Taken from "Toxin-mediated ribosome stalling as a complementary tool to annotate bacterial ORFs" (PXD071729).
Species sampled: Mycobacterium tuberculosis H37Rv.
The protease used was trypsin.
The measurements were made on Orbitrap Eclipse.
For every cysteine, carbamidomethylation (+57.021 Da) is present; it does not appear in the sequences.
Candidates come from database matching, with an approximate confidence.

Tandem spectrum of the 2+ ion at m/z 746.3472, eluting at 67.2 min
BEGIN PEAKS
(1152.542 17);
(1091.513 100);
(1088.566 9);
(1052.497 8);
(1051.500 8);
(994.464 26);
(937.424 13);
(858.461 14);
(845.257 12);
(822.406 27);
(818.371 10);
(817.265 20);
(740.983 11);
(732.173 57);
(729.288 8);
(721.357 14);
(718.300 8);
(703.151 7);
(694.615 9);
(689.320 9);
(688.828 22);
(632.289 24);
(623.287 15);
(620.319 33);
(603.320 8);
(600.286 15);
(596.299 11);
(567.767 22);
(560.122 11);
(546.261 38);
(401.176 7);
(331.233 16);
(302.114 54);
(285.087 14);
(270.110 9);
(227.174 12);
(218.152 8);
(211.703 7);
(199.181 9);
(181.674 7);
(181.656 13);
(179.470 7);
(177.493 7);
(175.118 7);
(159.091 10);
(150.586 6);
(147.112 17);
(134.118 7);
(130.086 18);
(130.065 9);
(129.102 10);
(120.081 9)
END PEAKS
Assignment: WDVPGDTTPGQYR
How sure: 99%
Mods: none
Theoretical neutral mass: 1490.6790 Da
Precursor mass error: +0.6 ppm
Explained intensity: 40%
Backbone bonds with an ion: 8 of 12
Source protein: Neutral ceramidase (Rv0669c, O06769)
Precursor neutral mass: 1490.680 Da
Ions assigned: 159.091 (imm. W), 175.118 (y1), 270.110 (PGD internal), 302.114 (b2), 401.176 (b3), 546.261 (y10^2), 620.319 (y5), 721.357 (y6), 822.406 (y7), 937.424 (y8), 994.464 (y9), 1091.513 (y10)